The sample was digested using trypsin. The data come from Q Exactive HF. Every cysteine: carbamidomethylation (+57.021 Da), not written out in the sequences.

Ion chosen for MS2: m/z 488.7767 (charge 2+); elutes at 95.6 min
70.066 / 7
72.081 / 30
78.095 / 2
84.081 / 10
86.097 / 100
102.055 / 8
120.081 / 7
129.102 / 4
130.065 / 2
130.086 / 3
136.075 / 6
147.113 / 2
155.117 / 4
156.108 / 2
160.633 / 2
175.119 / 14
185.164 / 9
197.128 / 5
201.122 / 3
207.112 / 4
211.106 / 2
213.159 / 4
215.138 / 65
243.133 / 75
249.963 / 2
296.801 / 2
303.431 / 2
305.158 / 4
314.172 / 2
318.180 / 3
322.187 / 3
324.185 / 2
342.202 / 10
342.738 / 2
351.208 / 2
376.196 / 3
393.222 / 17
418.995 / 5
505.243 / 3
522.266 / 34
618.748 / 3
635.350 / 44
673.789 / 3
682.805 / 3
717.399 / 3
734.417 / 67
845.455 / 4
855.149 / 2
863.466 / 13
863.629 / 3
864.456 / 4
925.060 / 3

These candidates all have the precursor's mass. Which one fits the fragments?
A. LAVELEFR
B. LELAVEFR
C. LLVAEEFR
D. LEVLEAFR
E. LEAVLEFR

The answer is D, LEVLEAFR. Matching the b and y ions to the spectrum gives 3 for A, 5 for B, 3 for C, 10 for D and 6 for E.

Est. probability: 0.99
Peaks accounted for:
175.12,y1
322.19,y2
393.22,y3
522.27,y4
635.35,y5
318.18,y5^2+
734.42,y6
863.47,y7
243.13,b2
342.20,b3
305.16,y2-17
376.20,y3-17
505.24,y4-17
717.40,y6-17
845.46,y7-18
215.14,a2
185.16,int(VL-28)
213.16,int(VL)
314.17,int(LEA)
72.08,immonium V
86.10,immonium L/I
102.06,immonium E
120.08,immonium F